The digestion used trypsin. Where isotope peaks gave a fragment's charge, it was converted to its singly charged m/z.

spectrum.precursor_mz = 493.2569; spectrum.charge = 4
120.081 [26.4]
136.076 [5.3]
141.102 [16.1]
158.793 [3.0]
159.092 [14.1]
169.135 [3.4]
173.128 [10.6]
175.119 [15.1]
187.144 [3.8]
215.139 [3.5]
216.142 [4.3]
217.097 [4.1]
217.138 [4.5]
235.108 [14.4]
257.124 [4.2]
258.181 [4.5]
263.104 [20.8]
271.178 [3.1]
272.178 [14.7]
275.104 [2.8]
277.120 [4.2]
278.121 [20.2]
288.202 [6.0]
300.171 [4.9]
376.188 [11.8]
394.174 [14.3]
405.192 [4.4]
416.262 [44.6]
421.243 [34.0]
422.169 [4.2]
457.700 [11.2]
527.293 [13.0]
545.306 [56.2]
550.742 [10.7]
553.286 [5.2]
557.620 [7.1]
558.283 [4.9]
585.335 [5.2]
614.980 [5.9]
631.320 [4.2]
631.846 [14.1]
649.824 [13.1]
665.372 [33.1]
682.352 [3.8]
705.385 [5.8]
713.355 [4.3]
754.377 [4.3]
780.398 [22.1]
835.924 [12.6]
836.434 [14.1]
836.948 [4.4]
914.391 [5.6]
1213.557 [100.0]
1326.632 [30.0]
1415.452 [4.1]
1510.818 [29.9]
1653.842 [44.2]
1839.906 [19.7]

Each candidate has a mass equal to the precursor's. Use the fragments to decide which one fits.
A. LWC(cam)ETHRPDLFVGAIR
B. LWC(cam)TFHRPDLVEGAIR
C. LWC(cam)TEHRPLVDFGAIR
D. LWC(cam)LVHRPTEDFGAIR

B, namely LWC(cam)TFHRPDLVEGAIR. For the b and y ions, the match counts are 7 for A, 14 for B, 8 for C and 8 for D.

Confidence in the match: high, 99%
Peak annotations:
m/z 175.119: y1 +R
m/z 288.202: y2 +I
m/z 416.262: y4 +GA
m/z 545.306: y5 +E
m/z 631.846: y11++
m/z 705.385: y12++ +F
m/z 1510.818: y13 +T
m/z 835.924: y14++ +C(cam)
m/z 557.620: y14+++
m/z 300.171: b2 +LW
m/z 1213.557: b9
m/z 405.192: b9+++
m/z 1326.632: b10 +L
m/z 713.355: b11++ +V
m/z 271.178: y2-NH3
m/z 527.293: y5-H2O
m/z 1653.842: y14-NH3
m/z 1839.906: y15-NH3
m/z 272.178: a2
m/z 120.081: immonium F
m/z 159.092: immonium W
m/z 836.434: y14++ isotope